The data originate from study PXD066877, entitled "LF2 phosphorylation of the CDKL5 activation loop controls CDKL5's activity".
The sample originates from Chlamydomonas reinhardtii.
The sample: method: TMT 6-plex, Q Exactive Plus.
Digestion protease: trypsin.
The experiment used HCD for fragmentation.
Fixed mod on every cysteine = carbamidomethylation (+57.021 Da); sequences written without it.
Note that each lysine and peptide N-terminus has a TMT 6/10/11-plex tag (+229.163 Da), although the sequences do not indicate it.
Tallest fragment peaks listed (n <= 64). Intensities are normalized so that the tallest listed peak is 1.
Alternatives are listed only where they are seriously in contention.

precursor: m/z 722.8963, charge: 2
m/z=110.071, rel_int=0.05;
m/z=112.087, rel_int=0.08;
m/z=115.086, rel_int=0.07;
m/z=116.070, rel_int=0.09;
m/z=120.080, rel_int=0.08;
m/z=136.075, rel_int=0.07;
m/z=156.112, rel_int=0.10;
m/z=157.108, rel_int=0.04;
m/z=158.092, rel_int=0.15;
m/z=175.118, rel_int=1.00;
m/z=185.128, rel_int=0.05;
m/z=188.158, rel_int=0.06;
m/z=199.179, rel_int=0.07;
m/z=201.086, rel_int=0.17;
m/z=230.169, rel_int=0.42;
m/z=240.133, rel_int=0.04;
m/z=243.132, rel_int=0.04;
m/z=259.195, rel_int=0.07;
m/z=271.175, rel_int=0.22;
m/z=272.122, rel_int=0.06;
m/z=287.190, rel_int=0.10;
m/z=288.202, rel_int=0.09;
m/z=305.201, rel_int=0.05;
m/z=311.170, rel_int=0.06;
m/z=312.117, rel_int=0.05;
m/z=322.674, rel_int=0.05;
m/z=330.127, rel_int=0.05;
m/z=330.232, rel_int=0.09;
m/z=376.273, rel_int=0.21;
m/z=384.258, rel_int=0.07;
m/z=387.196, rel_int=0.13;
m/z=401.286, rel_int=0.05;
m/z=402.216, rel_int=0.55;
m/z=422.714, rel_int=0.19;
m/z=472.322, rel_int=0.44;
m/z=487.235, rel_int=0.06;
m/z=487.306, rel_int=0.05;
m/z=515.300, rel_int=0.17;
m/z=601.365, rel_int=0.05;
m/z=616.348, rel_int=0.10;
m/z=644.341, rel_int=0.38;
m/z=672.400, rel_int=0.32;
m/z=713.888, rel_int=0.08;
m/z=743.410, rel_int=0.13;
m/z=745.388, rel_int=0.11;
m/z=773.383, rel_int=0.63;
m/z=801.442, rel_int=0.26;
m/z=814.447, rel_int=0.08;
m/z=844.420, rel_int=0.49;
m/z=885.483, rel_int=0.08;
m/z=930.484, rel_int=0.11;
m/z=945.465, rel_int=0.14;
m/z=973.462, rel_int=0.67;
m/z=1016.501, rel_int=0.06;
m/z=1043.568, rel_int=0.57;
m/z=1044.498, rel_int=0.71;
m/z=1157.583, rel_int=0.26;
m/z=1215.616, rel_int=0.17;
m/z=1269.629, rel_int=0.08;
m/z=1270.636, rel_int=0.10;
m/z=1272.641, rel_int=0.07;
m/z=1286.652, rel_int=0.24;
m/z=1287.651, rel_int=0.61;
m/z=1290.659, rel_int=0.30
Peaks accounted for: y1 = 175.118, y2 = 288.202, y3 = 401.286, y4 = 472.322, y5 = 601.365, y6 = 672.400, y7 = 801.442, y8 = 930.484, y9 = 1043.568, b1 = 287.190, b2 = 402.216, b3 = 515.300, b4 = 644.341, b5 = 773.383, b6 = 844.420, b7 = 973.462, b8 = 1044.498, b9 = 1157.583, y1-H2O = 157.108, y1-NH3 = 158.092, y2-NH3 = 271.175, y3-NH3 = 384.258, a1 = 259.195, a3 = 487.306, a4 = 616.348, a5 = 745.388, a7 = 945.465, a8 = 1016.501, precursor-H2O^2+ = 713.888, AL internal = 185.128, EA internal = 201.086, LE internal = 243.132, AEA internal = 272.122, EEA-H2O internal = 312.117, EEA internal = 330.127, R-NH3 immonium = 112.087, tag ion = 230.169
Sequences that fit:
#1 GDLEEAEALLR | 99%
Modified residues: only the fixed ones
Chemical formula: C59[13C]4H106N15[15N]O22
Theoretical neutral mass: 1443.7772 Da
Precursor error: +0.6 ppm
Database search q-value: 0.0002
Source protein: Uncharacterized protein (CHLRE_03g156700v5, A0A2K3DW27)
Residues: 764-774
Protein's organism: Chlamydomonas reinhardtii